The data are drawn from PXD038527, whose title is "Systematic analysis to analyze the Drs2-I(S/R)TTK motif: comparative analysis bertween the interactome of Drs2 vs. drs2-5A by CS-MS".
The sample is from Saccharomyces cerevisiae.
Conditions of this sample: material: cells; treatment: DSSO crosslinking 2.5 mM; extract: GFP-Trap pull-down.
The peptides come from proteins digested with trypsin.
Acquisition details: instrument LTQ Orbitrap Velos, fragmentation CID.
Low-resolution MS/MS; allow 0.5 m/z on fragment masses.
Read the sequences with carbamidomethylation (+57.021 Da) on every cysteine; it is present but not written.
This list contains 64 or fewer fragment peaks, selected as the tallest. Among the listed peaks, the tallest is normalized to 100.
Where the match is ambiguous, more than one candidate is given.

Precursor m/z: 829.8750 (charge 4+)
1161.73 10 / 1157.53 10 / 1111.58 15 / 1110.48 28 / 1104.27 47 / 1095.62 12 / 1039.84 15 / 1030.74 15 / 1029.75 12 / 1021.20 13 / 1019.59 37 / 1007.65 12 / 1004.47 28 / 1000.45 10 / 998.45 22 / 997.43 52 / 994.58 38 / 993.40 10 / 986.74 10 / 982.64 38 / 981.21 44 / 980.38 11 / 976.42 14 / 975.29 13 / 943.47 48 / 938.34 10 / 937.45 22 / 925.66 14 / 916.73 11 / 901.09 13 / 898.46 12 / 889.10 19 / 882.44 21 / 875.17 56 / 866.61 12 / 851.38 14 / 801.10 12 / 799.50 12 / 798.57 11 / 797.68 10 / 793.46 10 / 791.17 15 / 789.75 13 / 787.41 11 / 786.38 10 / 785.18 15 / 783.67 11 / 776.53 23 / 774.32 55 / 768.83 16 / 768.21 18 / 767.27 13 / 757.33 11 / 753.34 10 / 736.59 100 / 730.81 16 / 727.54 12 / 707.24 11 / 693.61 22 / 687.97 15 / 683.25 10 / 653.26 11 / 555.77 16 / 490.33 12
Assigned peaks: 490.33: y4+, 653.26: y5+, 767.27: y6+, 882.44: y7+, 997.43: y8+, 1110.48: y9+, 774.32: b7+, 875.17: b15++, 925.66: b16++, 982.64: b17++, 1104.27: b19++, 736.59: b19+++, 943.47: b24+++, 981.21: b25+++, 757.33: b7-NH3+, 998.45: y8+ 13C, 1111.58: y9+ 13C
Sequences that fit:
1. KKGPESFEM[+15.9949]NHYNAVTNNELDDNYLDSR (confident)
Formula: C140H210N40O52S
Monoisotopic mass: 3315.4738 Da
Error: -0.9 ppm
Intensity explained: 46%
Cleavages seen: 11 of 27
Protein match: Phospholipid-transporting ATPase DRS2 (DRS2, P39524)
Organism: Saccharomyces cerevisiae
Order taken from the database: K1-F7, E8-V15, N18-E19, D26-R28